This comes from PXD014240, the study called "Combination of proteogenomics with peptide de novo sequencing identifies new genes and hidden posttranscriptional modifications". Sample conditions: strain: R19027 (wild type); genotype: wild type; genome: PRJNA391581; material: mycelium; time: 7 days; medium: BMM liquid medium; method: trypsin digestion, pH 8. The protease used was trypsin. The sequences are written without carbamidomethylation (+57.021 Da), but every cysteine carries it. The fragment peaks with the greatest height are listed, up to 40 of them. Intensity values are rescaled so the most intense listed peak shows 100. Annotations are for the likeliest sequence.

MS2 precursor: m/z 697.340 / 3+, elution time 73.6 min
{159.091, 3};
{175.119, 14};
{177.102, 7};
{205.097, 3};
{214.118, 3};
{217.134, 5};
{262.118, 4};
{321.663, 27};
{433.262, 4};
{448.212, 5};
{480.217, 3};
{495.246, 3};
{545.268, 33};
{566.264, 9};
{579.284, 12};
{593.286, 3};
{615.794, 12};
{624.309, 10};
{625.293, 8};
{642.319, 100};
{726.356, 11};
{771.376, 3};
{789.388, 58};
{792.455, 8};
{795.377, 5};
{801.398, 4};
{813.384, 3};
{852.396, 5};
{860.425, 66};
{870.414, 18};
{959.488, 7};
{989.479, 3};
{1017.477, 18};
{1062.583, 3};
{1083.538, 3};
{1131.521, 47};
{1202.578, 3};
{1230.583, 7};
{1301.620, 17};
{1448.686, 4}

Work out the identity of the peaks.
{"175.119": "y1 +R", "448.212": "y4 +GTD", "545.268": "y5 +P", "642.319": "y6 +P", "321.663": "y6(2+)", "789.388": "y7 +F", "860.425": "y8 +A", "959.488": "y9 +V", "480.217": "b5", "579.284": "b6 +V", "726.356": "b7 +F", "813.384": "b8 +S", "870.414": "b9 +G", "1017.477": "b10 +F", "1131.521": "b11 +N", "566.264": "b11(2+)", "1230.583": "b12 +V", "615.794": "b12(2+)", "1301.620": "b13 +A", "1448.686": "b14 +F", "624.309": "y6-H2O", "625.293": "y6-NH3", "771.376": "y7-H2O", "1202.578": "y11-H2O", "795.377": "b8-H2O", "852.396": "b9-H2O", "989.479": "a10", "177.102": "GF-CO internal", "205.097": "GF internal", "214.118": "NV internal", "262.118": "FN internal"}

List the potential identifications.
GLDHGVFSGFNVAFPPGTDR
Confidence in the match: almost certain
Alternatives: none in contention

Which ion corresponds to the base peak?
The signal at m/z 642.319 is annotated y6: the last 6 residues (PPGTDR), charge 1+.